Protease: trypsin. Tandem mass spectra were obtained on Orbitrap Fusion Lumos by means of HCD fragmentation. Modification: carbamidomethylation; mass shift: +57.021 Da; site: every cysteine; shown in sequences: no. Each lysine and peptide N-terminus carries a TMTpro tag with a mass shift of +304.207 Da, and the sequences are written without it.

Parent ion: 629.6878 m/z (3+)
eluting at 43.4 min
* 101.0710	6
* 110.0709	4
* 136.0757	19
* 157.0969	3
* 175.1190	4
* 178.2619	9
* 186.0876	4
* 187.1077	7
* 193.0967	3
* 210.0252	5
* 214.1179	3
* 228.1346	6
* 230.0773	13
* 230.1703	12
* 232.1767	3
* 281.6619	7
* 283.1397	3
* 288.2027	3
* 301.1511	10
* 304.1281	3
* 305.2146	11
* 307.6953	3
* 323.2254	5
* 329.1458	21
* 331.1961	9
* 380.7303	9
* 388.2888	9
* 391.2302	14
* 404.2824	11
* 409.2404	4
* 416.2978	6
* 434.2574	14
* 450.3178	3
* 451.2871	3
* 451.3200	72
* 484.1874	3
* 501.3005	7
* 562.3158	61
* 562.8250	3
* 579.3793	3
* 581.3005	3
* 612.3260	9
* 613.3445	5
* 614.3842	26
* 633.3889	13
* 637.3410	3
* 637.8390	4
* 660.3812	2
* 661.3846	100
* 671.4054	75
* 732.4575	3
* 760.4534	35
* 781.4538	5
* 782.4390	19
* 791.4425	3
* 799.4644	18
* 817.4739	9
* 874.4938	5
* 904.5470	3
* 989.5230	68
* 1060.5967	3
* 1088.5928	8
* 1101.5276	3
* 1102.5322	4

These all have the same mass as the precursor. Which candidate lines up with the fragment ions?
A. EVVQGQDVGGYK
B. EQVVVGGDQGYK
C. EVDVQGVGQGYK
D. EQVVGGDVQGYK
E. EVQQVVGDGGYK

Choose D, EQVVGGDVQGYK.

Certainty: 0.99
Ions assigned: 451.3200 -> y1; 614.3842 -> y2; 307.6953 -> y2^2; 671.4054 -> y3; 799.4644 -> y4; 434.2574 -> b1; 562.3158 -> b2; 661.3846 -> b3; 760.4534 -> b4; 817.4739 -> b5; 874.4938 -> b6; 989.5230 -> b7; 1088.5928 -> b8; 781.4538 -> y4-18; 782.4390 -> y4-17; 633.3889 -> a3; 732.4575 -> a4; 1060.5967 -> a8; 157.0969 -> internal VG; 186.0876 -> internal QG; 214.1179 -> internal VGG; 228.1346 -> internal QV; 230.0773 -> internal GGD; 329.1458 -> internal VGGD; 101.0710 -> Q immonium; 136.0757 -> Y immonium; 305.2146 -> intact tag